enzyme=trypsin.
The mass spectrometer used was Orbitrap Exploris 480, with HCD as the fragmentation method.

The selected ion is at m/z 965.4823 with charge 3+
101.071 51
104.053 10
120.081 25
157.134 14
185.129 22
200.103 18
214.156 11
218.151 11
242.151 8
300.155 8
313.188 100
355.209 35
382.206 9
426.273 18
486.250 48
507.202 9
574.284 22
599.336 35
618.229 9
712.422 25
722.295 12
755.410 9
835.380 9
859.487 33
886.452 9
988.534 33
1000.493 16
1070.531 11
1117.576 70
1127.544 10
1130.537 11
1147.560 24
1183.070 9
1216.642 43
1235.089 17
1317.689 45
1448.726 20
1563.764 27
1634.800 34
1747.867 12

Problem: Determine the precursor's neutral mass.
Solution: 2893.425 Da, from (m/z − 1.00728) × 3.

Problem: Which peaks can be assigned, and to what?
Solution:
| m/z | ion |
|---|---|
| 101.071 | Imm-Q |
| 104.053 | Imm-M |
| 120.081 | Imm-F |
| 157.134 | a2+ |
| 185.129 | b2+ |
| 200.103 | int AQ |
| 214.156 | int QL-CO |
| 218.151 | y2+ |
| 242.151 | int QL |
| 300.155 | int LAD |
| 313.188 | b3+ |
| 355.209 | y3+ |
| 426.273 | b4+ |
| 486.250 | y4+ |
| 507.202 | int NMNF |
| 599.336 | y5+ |
| 712.422 | y6+ |
| 755.410 | b7+ |
| 859.487 | y7+ |
| 886.452 | b8+ |
| 988.534 | y8+ |
| 1000.493 | b9+ |
| 1070.531 | y18++ |
| 1117.576 | y9+ |
| 1127.544 | y19++ |
| 1130.537 | b10-NH3+ |
| 1147.560 | b10+ |
| 1183.070 | y20-NH3++ |
| 1216.642 | y10+ |
| 1235.089 | y21++ |
| 1317.689 | y11+ |
| 1448.726 | y12+ |
| 1563.764 | y13+ |
| 1634.800 | y14+ |
| 1747.867 | y15+ |

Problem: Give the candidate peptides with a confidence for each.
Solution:
1. IAQLSQNMNFLADMTVEEFLIMHAK (very high, 99%)

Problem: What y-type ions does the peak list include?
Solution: y2, y3, y4, y5, y6, y7, y8, y9, y10, y11, y12, y13, y14, y15, y18, y19 and y21.

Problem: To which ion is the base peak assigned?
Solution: m/z 313.188 is b3+: the first 3 residues (IAQ), charge 1+.

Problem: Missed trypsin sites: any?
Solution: Missed sites: 0.